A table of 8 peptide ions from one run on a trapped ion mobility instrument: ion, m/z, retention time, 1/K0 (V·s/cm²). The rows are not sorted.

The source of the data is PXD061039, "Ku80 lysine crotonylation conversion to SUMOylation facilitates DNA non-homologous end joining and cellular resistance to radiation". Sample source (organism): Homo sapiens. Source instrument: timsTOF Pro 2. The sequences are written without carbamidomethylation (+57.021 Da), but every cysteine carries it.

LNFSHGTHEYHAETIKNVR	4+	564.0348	17.5	0.897
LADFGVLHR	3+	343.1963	31.4	0.723
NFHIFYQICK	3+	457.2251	38.3	0.772
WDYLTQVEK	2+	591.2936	36.5	0.931
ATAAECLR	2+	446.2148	13.8	0.808
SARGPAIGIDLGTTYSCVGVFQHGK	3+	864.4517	59.0	1.137
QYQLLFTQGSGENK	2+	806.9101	37.8	1.055
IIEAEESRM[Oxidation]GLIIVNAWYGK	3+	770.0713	58.4	1.070